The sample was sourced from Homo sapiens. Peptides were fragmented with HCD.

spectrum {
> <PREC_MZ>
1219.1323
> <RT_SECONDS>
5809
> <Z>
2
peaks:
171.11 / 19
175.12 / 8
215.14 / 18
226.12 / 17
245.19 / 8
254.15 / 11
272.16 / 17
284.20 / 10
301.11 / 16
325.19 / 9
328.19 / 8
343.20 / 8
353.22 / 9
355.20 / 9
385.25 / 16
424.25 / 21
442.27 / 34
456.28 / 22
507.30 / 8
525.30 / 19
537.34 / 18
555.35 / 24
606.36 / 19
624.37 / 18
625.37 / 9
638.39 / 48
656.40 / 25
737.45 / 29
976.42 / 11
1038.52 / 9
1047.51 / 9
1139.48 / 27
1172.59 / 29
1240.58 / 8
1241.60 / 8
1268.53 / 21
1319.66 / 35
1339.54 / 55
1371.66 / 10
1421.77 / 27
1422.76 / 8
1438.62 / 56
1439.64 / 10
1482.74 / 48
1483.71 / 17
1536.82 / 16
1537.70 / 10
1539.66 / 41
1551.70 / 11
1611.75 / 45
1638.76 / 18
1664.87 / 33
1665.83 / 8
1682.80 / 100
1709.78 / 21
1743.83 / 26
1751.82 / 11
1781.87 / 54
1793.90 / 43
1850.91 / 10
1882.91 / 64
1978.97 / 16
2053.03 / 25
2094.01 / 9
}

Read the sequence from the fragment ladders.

Precursor neutral mass is 2436.250 Da (m/z 1219.1323, charge state 2+).

y series (read from the C-terminus; start 19.018, water plus a proton):
y2 245.19: +226.17 = a gap consistent with L/I + L/I
y? 1172.59: +927.40 = an unread stretch
y? 1319.66: +147.07 = F
y? 1482.74: +163.08 = Y
y? 1682.80: +200.06 = a gap, perhaps A + E
y? 1781.87: +99.07 = V
y? 1882.91: +101.04 = T
y? 2053.03: +170.12 = a gap, perhaps A + V, or G + L/I
MH+ - last y ion: 384.23 = an unread stretch

The b series is read from the N-terminus and starts from a proton (1.007):
b2 171.11: +170.10 = a gap, perhaps A + V, or G + L/I
b3 284.20: +113.09 = L/I
b4 385.25: +101.05 = T
b5 442.27: +57.02 = G
b6 555.35: +113.08 = L/I
b7 656.40: +101.05 = T
b? 1421.77: +765.37 = an unread stretch
b? 1664.87: +243.10 = a gap, perhaps D + Q, or E + N, or G + W
b? 1793.90: +129.03 = E
b? 1850.91: +57.01 = G
b? 1978.97: +128.06 = Q
b? 2094.01: +115.04 = D
End of the b ladder to MH+ - H2O: 325.24 = an unread stretch

From b 1421.77, y 1172.59 and the neutral mass: 156.10 = R
From b 2094.01, y 245.19 and the neutral mass: 99.06 = V

So far the sequence reads {170.10}LTGLTV{200.06}YFR{243.10}EGQDV{226.17}, with masses in place of the unread parts. Leu and Ile weigh the same, so both are written L.

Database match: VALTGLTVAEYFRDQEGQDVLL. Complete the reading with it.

The gap of 170.10 is VA, calculated 170.106.
The gap of 200.06 is AE, calculated 200.080.
The gap of 243.10 is DQ, calculated 243.086.
The gap of 226.17 is LL, calculated 226.168.
Whole peptide: calculated 2436.254 Da, measured 2436.250.

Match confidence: 99%
Peak assignments:
b2+	171.11
internal-LT	215.14
y2+	245.19
internal-LTG-H2O	254.15
internal-LTG	272.16
b3+	284.20
internal-GQD	301.11
internal-DVL	328.19
internal-ALTG	343.20
b4+	385.25
b5-H2O+	424.25
b5+	442.27
b6-H2O+	537.34
b6+	555.35
b7-H2O+	638.39
b7+	656.40
b8-H2O+	737.45
b19-H2O++	1038.52
b19++	1047.51
y10+	1172.59
y11+	1319.66
b13+	1421.77
y12+	1482.74
b14+	1536.82
y13+	1611.75
b15+	1664.87
y14+	1682.80
y15+	1781.87
b16+	1793.90
b17+	1850.91
y16+	1882.91
b18+	1978.97
y18+	2053.03
b19+	2094.01